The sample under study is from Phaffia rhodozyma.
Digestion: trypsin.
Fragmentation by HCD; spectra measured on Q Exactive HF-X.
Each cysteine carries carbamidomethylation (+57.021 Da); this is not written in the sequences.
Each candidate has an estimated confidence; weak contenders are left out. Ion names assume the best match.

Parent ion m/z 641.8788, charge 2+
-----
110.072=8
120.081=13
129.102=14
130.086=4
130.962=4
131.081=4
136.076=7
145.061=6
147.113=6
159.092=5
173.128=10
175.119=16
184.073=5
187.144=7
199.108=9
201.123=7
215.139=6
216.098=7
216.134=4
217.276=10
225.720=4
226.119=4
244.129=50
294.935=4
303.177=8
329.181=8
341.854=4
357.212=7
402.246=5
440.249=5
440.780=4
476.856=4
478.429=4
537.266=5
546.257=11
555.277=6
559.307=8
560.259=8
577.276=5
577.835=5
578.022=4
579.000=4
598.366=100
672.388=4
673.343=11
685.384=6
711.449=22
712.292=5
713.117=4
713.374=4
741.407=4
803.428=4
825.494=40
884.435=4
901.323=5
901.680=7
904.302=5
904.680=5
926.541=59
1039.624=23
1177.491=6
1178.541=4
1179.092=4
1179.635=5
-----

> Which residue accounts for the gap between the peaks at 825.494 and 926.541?
The separation is 101.047, consistent with threonine (T) at residue mass 101.048.

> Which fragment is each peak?
145.061 b2 | 175.119 y1 | 187.144 internal-LT-CO | 215.139 internal-LT | 216.098 internal-TN | 216.134 a3 | 226.119 b3-H2O | 244.129 b3 | 303.177 y2 | 329.181 internal-LTN | 357.212 b4 | 402.246 y3 | 440.249 b5-H2O | 555.277 b6-NH3 | 598.366 y5 | 685.384 b7 | 711.449 y6 | 825.494 y7 | 926.541 y8 | 1039.624 y9

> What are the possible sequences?
SGVLTNLPVVQR - 99%

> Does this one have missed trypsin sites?
Zero missed sites.

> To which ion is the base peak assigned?
Ion: y5. m/z: 598.366. Corresponds to the last 5 residues (PVVQR), charge 1+.

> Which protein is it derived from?
3'-5' exonuclease (A0A0F7SN75), residues 126 to 137.

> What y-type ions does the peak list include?
y1, y2, y3, y5, y6, y7, y8 and y9.